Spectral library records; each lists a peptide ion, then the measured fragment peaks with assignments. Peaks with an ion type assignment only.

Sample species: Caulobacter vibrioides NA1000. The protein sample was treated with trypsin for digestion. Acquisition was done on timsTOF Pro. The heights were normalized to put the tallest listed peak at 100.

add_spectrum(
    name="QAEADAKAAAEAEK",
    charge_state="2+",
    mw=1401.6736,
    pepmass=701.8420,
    peak_mz=[311.138,347.187,383.149,400.182,497.195,502.253,537.774,547.278,564.266,569.220,602.301,618.307,637.817,689.346,692.834,817.446,888.472,1003.506,1074.543,1402.680],
    height=[2,4,3,2,12,4,2,3,3,3,3,4,3,14,37,2,12,6,10,100],
    ann=["b3-H2O+","y3+","b4-NH3+","b4+","b5-H2O+","y10++","y11++","y5+","b12++","b6-NH3+","y12++","y6+","y13++","y7+","prec-H2O++","y8+","y9+","y10+","y11+","prec+"]
)
Assignment confidence: 99%

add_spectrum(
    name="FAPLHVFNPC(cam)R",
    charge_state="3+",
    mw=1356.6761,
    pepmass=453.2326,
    peak_mz=[237.134,282.179,348.204,415.172,432.204,447.272,456.706,521.766,546.243,605.808,665.373,693.314,792.381,929.440,1042.514,1139.568],
    height=[5,5,30,8,17,12,5,4,16,9,4,100,45,18,4,12],
    ann=["internal HV","internal APL","internal PLH","y3-NH3+","y3+","internal PLHV","y7-NH3++","y8++","y4+","y10++","b6+","y5+","y6+","y7+","y8+","y9+"]
)
Assignment confidence: 99%

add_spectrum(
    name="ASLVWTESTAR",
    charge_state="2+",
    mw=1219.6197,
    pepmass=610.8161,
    peak_mz=[246.154,254.147,272.159,347.202,371.227,417.173,434.234,486.272,529.310,531.786,557.312,563.278,602.299,664.325,832.393,833.384,850.406,949.471,1062.557,1149.589],
    height=[2,22,15,5,9,2,9,4,2,2,6,23,2,63,2,4,100,26,3,2],
    ann=["y2+","b3-H2O+","b3+","y3+","b4+","internal WTE","y4+","internal SLVW","a5+","y9++","b5+","y5+","prec-NH3++","y6+","y7-H2O+","y7-NH3+","y7+","y8+","y9+","y10+"]
)
Assignment confidence: 99%